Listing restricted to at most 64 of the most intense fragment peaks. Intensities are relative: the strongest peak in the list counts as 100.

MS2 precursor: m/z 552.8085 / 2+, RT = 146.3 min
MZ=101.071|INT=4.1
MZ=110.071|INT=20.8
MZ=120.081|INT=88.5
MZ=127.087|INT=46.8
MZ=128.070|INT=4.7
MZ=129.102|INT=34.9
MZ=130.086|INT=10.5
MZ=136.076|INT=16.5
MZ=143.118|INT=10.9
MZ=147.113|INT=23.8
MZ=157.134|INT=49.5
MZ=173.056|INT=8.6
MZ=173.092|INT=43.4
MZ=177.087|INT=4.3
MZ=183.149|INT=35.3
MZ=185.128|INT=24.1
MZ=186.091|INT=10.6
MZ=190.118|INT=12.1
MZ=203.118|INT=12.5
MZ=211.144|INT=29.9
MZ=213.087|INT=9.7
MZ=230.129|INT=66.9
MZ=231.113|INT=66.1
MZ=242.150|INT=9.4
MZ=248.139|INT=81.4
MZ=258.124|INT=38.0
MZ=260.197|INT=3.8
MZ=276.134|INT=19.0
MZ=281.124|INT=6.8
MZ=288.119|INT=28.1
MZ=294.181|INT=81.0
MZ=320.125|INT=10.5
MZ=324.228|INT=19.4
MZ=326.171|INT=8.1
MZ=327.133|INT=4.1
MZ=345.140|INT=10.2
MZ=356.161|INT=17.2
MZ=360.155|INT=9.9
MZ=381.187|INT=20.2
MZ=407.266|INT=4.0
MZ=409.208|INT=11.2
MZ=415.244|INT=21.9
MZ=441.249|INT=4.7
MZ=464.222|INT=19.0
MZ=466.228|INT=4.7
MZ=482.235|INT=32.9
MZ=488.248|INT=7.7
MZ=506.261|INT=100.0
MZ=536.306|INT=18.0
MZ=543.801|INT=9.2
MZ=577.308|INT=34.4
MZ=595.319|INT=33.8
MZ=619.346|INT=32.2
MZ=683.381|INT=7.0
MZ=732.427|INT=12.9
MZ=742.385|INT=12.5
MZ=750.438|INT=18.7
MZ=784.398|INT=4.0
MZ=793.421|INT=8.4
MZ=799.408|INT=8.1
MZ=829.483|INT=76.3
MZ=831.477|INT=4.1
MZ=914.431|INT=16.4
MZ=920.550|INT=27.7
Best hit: QFPILPDFK
P(correct): 99%
Molecular formula: C55H81N11O13
Monoisotopic mass: 1103.6015 Da
Intensity explained: 53%
Bonds covered: 7 of 8
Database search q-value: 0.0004
Source protein: Heparin cofactor 2 (SERPIND1, F6XIG8)
Position in protein: 229-237
Order not shown by the fragments: Q1-F2
What each peak is:
* 147.113 = y1
* 294.181 = y2
* 409.208 = y3
* 506.261 = y4
* 619.346 = y5
* 732.427 = y6
* 829.483 = y7
* 415.244 = y7(2+)
* 276.134 = b2
* 129.102 = y1-H2O
* 130.086 = y1-NH3
* 488.248 = y4-H2O
* 258.124 = b2-H2O
* 356.161 = b3-NH3
* 793.421 = b7-H2O
* 101.071 = a1
* 248.139 = a2
* 543.801 = precursor-H2O(2+)
* 183.149 = int(PI-CO)
* 211.144 = int(PI)
* 213.087 = int(PD)
* 324.228 = int(PIL)
* 326.171 = int(LPD)
* 360.155 = int(PDF)
* 536.306 = int(PILPD)
* 683.381 = int(PILPDF)
* 120.081 = imm(F)
Probably co-isolated: ALGITEIFIK (2+), giving b2 185.128, b3 242.150, y2 260.197, y3 407.266, y6 750.438, y8 920.550

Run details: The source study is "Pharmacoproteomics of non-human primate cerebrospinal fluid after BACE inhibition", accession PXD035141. Organism: Macaca mulatta. The protein sample was treated with trypsin for digestion. Spectra from Q Exactive, fragmentation method HCD.